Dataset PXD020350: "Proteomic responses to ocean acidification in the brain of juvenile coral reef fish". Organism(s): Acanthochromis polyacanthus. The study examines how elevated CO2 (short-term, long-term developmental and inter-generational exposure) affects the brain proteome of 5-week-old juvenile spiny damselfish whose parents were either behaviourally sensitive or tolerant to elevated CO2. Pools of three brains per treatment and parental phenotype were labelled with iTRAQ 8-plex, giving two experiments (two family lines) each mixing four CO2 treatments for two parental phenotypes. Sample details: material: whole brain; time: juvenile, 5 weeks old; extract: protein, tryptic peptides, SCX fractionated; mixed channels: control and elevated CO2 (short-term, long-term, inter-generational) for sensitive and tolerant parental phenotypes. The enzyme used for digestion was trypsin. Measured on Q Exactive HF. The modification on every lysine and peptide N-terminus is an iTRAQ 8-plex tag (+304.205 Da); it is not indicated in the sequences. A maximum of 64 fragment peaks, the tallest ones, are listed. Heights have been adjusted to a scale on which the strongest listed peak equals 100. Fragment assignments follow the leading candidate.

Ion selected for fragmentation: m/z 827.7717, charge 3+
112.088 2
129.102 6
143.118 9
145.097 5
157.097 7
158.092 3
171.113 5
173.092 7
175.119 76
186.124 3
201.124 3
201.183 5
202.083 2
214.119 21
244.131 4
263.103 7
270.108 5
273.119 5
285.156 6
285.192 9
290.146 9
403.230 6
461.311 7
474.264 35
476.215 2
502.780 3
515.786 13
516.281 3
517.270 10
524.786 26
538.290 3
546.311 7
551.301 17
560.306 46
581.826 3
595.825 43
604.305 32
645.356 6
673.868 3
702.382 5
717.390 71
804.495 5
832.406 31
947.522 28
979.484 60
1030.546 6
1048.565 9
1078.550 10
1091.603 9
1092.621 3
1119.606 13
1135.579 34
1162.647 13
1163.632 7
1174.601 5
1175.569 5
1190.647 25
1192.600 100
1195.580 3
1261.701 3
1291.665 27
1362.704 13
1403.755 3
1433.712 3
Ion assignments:
* 175.119 = y1
* 290.146 = y2
* 403.230 = y3
* 517.270 = y4
* 604.305 = y5
* 717.390 = y6
* 832.406 = y7
* 979.484 = y8
* 1078.550 = y9
* 1135.579 = y10
* 1192.600 = y11
* 1291.665 = y12
* 1362.704 = y13
* 461.311 = b1
* 947.522 = b7
* 474.264 = b7++
* 1048.565 = b8
* 524.786 = b8++
* 1119.606 = b9
* 560.306 = b9++
* 1190.647 = b10
* 595.825 = b10++
* 645.356 = b11++
* 673.868 = b12++
* 1403.755 = b13
* 702.382 = b13++
* 158.092 = y1-NH3
* 273.119 = y2-NH3
* 1175.569 = y11-NH3
* 1030.546 = b8-H2O
* 515.786 = b8-H2O++
* 516.281 = b8-NH3++
* 551.301 = b9-H2O++
* 1162.647 = a10
* 129.102 = int. GV-CO
* 143.118 = int. AV-CO
* 145.097 = int. TA-CO
* 157.097 = int. GV
* 171.113 = int. AV
* 173.092 = int. TA
* 201.124 = int. IS
* 202.083 = int. SN
* 214.119 = int. GGV
* 244.131 = int. TAA
* 263.103 = int. FD
* 285.156 = int. AVGG
* 112.088 = imm. R-NH3
ID: RGTGGVDTAAVGGVFDISNLDR - 0.99
Chemical formula: C98[13C]7H173N32[15N]O36 | Matched intensity: 92% | Bonds covered: 16 of 21 | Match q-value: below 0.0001 | Taxon: Acanthochromis polyacanthus | Precursor neutral mass: 2480.293 Da | Order taken from the database: G2-D7